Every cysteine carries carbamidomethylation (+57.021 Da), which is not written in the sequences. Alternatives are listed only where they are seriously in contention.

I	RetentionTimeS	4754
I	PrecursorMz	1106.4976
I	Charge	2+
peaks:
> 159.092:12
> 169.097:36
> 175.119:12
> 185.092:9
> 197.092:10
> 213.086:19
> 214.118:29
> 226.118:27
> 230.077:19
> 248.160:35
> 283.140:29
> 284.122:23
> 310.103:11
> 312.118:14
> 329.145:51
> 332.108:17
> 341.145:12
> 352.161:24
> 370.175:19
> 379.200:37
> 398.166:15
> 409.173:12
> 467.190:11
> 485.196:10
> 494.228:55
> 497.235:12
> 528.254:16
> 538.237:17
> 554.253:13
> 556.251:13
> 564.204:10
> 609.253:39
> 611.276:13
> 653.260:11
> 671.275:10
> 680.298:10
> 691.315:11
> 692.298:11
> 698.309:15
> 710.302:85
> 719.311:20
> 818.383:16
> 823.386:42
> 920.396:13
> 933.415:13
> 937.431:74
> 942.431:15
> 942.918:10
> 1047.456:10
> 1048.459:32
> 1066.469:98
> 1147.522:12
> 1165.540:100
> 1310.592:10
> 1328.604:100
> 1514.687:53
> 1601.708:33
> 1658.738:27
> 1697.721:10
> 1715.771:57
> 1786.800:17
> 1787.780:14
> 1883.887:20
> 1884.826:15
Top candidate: not identified
Observed mass: 2210.981 Da

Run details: Species: Hyphomicrobium sp. MC8b. Sample conditions: strain: MC8b; material: cells; medium: mineral minimal medium; time: exponential phase; genome: PRJEB40967. Proteins were digested with trypsin. Note that the instrument was Q Exactive HF.